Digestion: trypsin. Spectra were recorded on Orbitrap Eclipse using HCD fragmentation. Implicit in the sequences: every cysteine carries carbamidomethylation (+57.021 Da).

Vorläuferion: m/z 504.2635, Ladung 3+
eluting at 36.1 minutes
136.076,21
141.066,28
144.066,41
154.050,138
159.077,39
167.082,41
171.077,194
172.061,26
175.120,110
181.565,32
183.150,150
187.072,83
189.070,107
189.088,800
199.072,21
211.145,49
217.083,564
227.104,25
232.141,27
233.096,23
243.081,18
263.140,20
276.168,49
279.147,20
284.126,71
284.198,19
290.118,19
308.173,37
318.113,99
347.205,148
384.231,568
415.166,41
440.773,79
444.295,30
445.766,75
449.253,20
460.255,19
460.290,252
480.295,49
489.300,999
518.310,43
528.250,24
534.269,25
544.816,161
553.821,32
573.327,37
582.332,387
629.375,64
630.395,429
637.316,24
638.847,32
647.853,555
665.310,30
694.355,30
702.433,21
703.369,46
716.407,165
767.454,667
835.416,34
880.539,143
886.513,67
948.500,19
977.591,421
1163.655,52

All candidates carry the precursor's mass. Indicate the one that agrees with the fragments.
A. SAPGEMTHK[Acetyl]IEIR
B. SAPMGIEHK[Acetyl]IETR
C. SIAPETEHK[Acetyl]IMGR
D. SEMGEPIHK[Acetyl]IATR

Choice D (SEMGEPIHK[Acetyl]IATR).

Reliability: 99%
Fragment assignments:
- 175.120: y1
- 276.168: y2
- 347.205: y3
- 460.290: y4
- 630.395: y5
- 767.454: y6
- 384.231: y6^2
- 880.539: y7
- 440.773: y7^2
- 977.591: y8
- 489.300: y8^2
- 553.821: y9^2
- 1163.655: y10
- 582.332: y10^2
- 647.853: y11^2
- 217.083: b2
- 480.295: y8-H2O^2
- 544.816: y9-H2O^2
- 573.327: y10-H2O^2
- 638.847: y11-H2O^2
- 703.369: y12-H2O^2
- 199.072: b2-H2O
- 189.088: a2
- 159.077: int(GE-CO)
- 183.150: int(PI-CO)
- 187.072: int(GE)
- 189.070: int(MG)
- 211.145: int(PI)
- 227.104: int(EP)
- 284.126: int(GEP)
- 284.198: int(K[Acetyl]I)
- 308.173: int(HK[Acetyl])
- 318.113: int(EMG)
- 415.166: int(MGEP)
- 518.310: int(PIHK[Acetyl])
- 702.433: int(PIHK[Acetyl]IA)